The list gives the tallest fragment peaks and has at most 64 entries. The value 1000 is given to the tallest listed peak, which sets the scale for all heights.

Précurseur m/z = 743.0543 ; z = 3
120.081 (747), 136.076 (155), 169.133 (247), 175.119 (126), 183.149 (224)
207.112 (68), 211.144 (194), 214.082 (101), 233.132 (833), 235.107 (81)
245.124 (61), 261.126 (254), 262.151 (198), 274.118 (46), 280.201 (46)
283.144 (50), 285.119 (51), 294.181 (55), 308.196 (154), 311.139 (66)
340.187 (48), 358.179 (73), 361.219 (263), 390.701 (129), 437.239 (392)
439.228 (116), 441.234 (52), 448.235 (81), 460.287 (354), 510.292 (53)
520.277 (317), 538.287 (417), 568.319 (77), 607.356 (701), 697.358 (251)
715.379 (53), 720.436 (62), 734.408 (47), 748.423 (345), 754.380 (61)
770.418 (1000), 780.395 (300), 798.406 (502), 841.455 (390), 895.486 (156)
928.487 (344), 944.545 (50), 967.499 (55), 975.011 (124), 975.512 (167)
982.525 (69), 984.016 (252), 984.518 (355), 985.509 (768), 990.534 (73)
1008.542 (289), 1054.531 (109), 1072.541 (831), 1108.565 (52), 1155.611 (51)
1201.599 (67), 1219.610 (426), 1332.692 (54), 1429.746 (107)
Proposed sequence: M[Oxidation]LPPLETPLFSGSAYFVVSR (99%)
Modified residues: oxidation on M1 | Error: +0.7 ppm | Intensity explained: 86% | Backbone bonds with an ion: 17 of 19 | Protein match: Beta-1,3-galactosyl-O-glycosyl-glycoprotein beta-1,6-N-acetylglucosaminyltransferase (GCNT1, Q02742) | Location: 274-293
Peaks accounted for:
imm F 120.081
imm Y 136.076
y(1) 175.119
LP-CO internal 183.149
FS-CO internal 207.112
LP internal 211.144
a(2) 233.132
FS internal 235.107
y(2)-NH3 245.124
b(2) 261.126
y(2) 262.151
YF-CO internal 283.144
b(3)-CH4SO 294.181
LPP internal 308.196
YF internal 311.139
PLE internal 340.187
b(3) 358.179
y(3) 361.219
PPLE internal 437.239
PLET internal 441.234
y(4) 460.287
PPLET internal 538.287
b(5) 568.319
y(5) 607.356
b(6) 697.358
y(13)²⁺ 715.379
b(7)-CH4SO 734.408
y(6) 770.418
b(7)-H2O 780.395
b(7) 798.406
y(7) 841.455
y(8) 928.487
b(9)-CH4SO 944.545
y(9)-H2O 967.499
y(18)-H2O²⁺ 975.011
y(18)-NH3²⁺ 975.512
y(18)²⁺ 984.016
y(18)²⁺ M+1 984.518
y(9) 985.509
b(9)-H2O 990.534
b(9) 1008.542
y(10)-H2O 1054.531
y(10) 1072.541
b(10) 1155.611
y(11)-H2O 1201.599
y(11) 1219.610
y(12) 1332.692
y(13) 1429.746

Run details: Organism(s): Homo sapiens. Digestion was done with trypsin. The fragmentation method was HCD.